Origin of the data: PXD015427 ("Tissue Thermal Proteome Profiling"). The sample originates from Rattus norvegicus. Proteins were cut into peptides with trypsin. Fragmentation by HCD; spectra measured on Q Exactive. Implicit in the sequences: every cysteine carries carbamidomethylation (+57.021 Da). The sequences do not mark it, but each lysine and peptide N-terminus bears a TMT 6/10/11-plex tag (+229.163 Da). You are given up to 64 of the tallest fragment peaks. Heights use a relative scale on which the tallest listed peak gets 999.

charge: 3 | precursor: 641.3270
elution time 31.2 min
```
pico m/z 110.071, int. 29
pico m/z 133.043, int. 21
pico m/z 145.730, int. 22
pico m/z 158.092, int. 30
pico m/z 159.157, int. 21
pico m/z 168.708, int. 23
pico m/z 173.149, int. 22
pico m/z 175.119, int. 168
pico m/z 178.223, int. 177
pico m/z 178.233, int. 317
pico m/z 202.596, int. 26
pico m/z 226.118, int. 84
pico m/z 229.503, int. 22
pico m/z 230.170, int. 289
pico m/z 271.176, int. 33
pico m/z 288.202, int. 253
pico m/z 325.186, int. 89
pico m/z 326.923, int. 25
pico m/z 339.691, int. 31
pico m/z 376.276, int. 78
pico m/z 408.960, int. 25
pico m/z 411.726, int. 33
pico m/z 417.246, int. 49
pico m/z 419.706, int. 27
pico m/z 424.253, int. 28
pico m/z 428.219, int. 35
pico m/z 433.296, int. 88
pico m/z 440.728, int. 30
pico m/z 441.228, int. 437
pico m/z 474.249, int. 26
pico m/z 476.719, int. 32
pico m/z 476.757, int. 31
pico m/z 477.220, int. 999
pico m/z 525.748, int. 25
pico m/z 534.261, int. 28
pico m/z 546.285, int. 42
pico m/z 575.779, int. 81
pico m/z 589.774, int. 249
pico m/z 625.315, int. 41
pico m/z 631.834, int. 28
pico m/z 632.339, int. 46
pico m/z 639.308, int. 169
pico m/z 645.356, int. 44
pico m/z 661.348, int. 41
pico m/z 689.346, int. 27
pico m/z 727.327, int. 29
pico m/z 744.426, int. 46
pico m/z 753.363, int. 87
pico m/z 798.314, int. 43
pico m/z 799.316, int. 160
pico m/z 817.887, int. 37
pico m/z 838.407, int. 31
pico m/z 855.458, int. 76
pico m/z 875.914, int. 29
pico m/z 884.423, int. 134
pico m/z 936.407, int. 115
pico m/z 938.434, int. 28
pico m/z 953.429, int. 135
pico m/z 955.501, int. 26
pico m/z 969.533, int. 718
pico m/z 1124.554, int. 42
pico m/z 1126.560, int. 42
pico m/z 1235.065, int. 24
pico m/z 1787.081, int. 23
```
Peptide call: YRECDPQVVEEIR
Est. probability: 0.99
Calculated monoisotopic mass: 1920.9567 Da; Matched intensity: 63%; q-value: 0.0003; From protein: Meiotic nuclear division protein 1 homolog (Mnd1, F1LWN6); Precursor neutral mass: 1920.959 Da; Order taken from the database: Y1-E3
Fragment assignments: y1 at 175.119, y2 at 288.202, y3 at 417.246, y4 at 546.285, y5 at 645.356, y6 at 744.426, y8 at 969.533, b3^2+ at 339.691, b4 at 838.407, b4^2+ at 419.706, b5 at 953.429, b5^2+ at 477.220, b6^2+ at 525.748, b7^2+ at 589.774, b8^2+ at 639.308, b10^2+ at 753.363, b11^2+ at 817.887, y1-17 at 158.092, y2-17 at 271.176, y7-17 at 855.458, y8-17^2+ at 476.757, b3-17 at 661.348, b5-17 at 936.407, int(PQ) at 226.118, int(PQV) at 325.186, int(PQVV) at 424.253, C(cam) immonium at 133.043, cleaved tag at 230.170